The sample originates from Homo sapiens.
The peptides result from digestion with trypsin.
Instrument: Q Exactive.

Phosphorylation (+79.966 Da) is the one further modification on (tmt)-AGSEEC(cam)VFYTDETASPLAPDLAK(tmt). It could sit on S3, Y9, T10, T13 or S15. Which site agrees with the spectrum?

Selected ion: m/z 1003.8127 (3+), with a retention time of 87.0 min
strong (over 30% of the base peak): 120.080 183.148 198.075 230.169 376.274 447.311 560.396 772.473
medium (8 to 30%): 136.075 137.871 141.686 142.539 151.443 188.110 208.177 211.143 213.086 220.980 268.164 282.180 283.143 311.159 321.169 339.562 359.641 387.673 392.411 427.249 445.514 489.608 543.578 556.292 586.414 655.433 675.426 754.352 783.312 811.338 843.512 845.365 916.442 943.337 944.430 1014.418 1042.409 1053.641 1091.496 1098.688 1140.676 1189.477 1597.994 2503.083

What is seen for b5+ at 783.312, b6+ at 943.337 and b7+ at 1042.409 fits S3 and does not fit Y9. A modification at S3 accounts for b5+ at 783.312, b6+ at 943.337 and b7+ at 1042.409, whereas one at T10 does not. The ions b5+ at 783.312, b6+ at 943.337 and b7+ at 1042.409 fit S3 and not T13. The residue carrying it is S3: (tmt)-AGS(ph)EEC(cam)VFYTDETASPLAPDLAK(tmt).

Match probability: 0.99
Identified fragments:
772.473  y5+
376.274  y1+
560.396  y3+
230.169  whole tag
120.080  imm F
447.311  y2+
183.148  PL-CO internal
136.075  imm Y
943.337  b6+
1042.409  b7+
944.430  b7-H3PO4+
211.143  PL internal
427.249  b3-H3PO4+
556.292  b4-H3PO4+
783.312  b5+
1189.477  b8+
1053.641  y8+
1091.496  b8-H3PO4+
845.365  b6-H3PO4+
1140.676  y9+
843.512  y6+
282.180  PLA internal
213.086  PD internal
1014.418  a7+
675.426  y4+